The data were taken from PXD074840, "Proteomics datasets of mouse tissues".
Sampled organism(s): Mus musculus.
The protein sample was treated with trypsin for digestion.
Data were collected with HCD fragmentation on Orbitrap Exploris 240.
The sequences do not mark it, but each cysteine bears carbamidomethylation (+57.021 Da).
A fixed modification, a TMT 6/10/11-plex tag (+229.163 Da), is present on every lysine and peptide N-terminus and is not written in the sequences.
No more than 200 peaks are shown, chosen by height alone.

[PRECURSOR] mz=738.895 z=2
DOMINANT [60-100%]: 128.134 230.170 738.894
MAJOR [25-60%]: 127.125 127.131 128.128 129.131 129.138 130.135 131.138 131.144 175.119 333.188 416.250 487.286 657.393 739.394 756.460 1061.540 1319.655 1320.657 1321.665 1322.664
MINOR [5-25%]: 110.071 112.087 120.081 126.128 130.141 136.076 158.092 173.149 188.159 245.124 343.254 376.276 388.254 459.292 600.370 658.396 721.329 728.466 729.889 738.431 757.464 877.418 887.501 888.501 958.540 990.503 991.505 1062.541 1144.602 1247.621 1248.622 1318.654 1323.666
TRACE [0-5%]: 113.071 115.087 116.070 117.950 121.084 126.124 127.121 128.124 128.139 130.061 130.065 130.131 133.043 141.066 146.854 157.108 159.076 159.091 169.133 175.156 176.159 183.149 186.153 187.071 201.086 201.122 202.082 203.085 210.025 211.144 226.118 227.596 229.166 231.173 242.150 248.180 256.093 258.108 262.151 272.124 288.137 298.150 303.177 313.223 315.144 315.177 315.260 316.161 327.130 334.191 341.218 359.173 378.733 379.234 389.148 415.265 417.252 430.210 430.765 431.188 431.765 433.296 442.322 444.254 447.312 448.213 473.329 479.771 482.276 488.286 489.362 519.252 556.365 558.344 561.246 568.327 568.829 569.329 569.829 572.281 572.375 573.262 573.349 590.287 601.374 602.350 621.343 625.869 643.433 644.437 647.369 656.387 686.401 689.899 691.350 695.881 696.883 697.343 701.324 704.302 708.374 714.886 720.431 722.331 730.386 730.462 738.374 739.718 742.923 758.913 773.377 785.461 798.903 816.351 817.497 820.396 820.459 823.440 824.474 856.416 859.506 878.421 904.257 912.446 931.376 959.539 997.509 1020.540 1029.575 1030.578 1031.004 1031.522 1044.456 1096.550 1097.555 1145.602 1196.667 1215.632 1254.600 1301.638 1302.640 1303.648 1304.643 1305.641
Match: WALGVMAADASR
Confidence: 0.99
Mods: only the fixed ones
Monoisotopic mass: 1475.7758 Da
Cleavages seen: 11 of 11
Protein: Tripartite motif-containing protein 72 (Trim72, Q1XH17)
Species: Mus musculus
Neutral mass: 1475.775 Da
Assignments: {"175.119": "y1", "262.151": "y2", "333.188": "y3", "448.213": "y4", "519.252": "y5", "590.287": "y6", "721.329": "y7", "820.396": "y8", "877.418": "y9", "990.503": "y10", "1061.540": "y11", "416.250": "b1", "487.286": "b2", "600.370": "b3", "657.393": "b4", "756.460": "b5", "887.501": "b6", "958.540": "b7", "1029.575": "b8", "1144.602": "b9", "1215.632": "b10", "157.108": "y1-H2O", "158.092": "y1-NH3", "245.124": "y2-NH3", "315.177": "y3-H2O", "316.161": "y3-NH3", "431.188": "y4-NH3", "572.281": "y6-H2O", "573.262": "y6-NH3", "704.302": "y7-NH3", "388.254": "a1", "459.292": "a2", "572.375": "a3", "728.466": "a5", "859.506": "a6", "729.889": "precursor-H2O^2", "738.894": "precursor^2", "141.066": "int(AS-H2O)", "159.076": "int(AS)", "187.071": "int(AD)", "203.085": "int(MA)", "242.150": "int(ALG)", "258.108": "int(AAD)", "288.137": "int(GVM)", "341.218": "int(ALGV)", "359.173": "int(GVMA)", "389.148": "int(MAAD)", "112.087": "imm(R-NH3)", "159.091": "imm(W)", "230.170": "cleaved tag", "126.124": "tag reporter", "126.128": "tag reporter", "127.121": "tag reporter", "127.125": "tag reporter", "127.131": "tag reporter", "128.124": "tag reporter", "128.128": "tag reporter", "128.134": "tag reporter", "128.139": "tag reporter", "129.131": "tag reporter", "129.138": "tag reporter", "130.131": "tag reporter", "130.135": "tag reporter", "130.141": "tag reporter", "131.138": "tag reporter", "131.144": "tag reporter", "231.173": "cleaved tag 13C", "334.191": "y3 13C", "417.252": "b1 13C", "488.286": "b2 13C", "601.374": "b3 13C", "658.396": "b4 13C", "722.331": "y7 13C", "730.386": "precursor-H2O^2 13C", "739.394": "precursor^2 13C", "757.464": "b5 13C", "878.421": "y9 13C", "888.501": "b6 13C", "959.539": "b7 13C", "991.505": "y10 13C", "1030.578": "b8 13C", "1062.541": "y11 13C", "1145.602": "b9 13C"}